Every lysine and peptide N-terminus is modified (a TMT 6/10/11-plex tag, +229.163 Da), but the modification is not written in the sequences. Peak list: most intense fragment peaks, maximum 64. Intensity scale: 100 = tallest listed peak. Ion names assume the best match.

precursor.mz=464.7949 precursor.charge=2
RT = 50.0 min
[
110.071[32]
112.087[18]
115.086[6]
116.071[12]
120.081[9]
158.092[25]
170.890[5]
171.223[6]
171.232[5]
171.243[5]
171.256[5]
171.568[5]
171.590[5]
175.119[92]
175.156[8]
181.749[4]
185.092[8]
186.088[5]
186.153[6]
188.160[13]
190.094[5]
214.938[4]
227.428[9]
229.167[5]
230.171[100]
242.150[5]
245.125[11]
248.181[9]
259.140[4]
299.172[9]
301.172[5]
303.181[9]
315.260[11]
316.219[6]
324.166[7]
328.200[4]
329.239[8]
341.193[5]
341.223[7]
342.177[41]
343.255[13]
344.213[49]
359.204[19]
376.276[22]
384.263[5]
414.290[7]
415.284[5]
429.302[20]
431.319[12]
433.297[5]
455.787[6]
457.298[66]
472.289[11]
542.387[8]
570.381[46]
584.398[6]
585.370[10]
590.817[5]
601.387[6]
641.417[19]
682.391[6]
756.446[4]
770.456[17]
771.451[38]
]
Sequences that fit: unassigned

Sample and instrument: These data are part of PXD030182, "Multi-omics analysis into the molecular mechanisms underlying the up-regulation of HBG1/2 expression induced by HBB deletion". Organism(s): Homo sapiens. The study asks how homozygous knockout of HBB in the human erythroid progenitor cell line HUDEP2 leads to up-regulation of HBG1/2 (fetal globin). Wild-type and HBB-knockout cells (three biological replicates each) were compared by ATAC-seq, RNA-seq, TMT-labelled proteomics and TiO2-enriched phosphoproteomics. FASP trypsin digestion, 6-plex TMT labelling, HPLC peptide fractionation, TiO2 phosphopeptide enrichment; nano-LC (EASY-nLC 1000) C18 gradient with formic acid/acetonitrile, Orbitrap Exploris 480, DDA top-15 HCD. Recorded for this sample: strain: HUDEP2; material: cells; mixed conditions: wild type and HBB knockout. Protein cleavage by trypsin. Peptide fragmentation: HCD.